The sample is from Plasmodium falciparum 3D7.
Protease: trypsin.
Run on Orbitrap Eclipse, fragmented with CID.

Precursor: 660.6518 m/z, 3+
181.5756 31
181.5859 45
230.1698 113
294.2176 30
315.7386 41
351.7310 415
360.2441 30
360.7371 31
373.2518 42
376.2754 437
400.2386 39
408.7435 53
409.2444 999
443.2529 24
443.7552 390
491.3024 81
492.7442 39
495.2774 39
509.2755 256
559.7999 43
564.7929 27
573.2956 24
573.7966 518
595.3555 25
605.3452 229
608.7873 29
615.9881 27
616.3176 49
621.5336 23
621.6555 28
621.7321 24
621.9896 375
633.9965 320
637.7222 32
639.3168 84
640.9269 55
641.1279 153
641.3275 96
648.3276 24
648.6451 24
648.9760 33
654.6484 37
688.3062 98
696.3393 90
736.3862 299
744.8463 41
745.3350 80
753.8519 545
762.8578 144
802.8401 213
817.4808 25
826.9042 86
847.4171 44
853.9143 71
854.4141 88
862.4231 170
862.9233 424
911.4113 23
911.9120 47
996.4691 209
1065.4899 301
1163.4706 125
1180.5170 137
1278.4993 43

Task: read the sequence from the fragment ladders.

For precursor m/z 660.6518 and charge 3+: neutral mass 1978.934 Da.

Beginning at water plus a proton (19.018), read the y ions from the C-terminus:
y1 376.2754: +357.2576 = K(+229.16)
y2 491.3024: +115.0270 = D
y3 605.3452: +114.0428 = N
y4 736.3862: +131.0410 = M
y6 996.4691: +260.0829 = a mass that would fit E + M
y7 1163.4706: +167.0015 = S(+79.97)
y8 1278.4993: +115.0287 = D
Delta (MH+ - last y): 701.44 = a mass that would fit D + K(+229.16), after taking off the terminal +229.16

Result: <701.44>DS(ph)<260.0829>MNDK(tmt), incomplete where a mass is shown.

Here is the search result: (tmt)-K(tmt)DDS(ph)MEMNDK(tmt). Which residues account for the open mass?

Gap 701.44 -> (tmt)-K(tmt)D (701.448)
Gap 260.0829 -> ME (260.083)
The whole peptide comes to 1978.935 Da, against 1978.934 measured.

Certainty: confident, 99%
Explained peaks: 230.1698 intact tag, 294.2176 b1 2+, 351.7310 b2 2+, 376.2754 y1, 400.2386 b3-H2O 2+, 409.2444 b3 2+, 443.7552 b4-H3PO4 2+, 491.3024 y2, 492.7442 b4 2+, 509.2755 b5-H3PO4 2+, 573.7966 b6-H3PO4 2+, 605.3452 y3, 639.3168 b7-H3PO4 2+, 654.6484 precursor-H2O 3+, 688.3062 b7 2+, 696.3393 b8-H3PO4 2+, 736.3862 y4, 753.8519 b9-H3PO4 2+, 802.8401 b9 2+, 817.4808 b3, 847.4171 y5-H2O, 996.4691 y6, 1065.4899 y7-H3PO4, 1163.4706 y7, 1180.5170 y8-H3PO4, 1278.4993 y8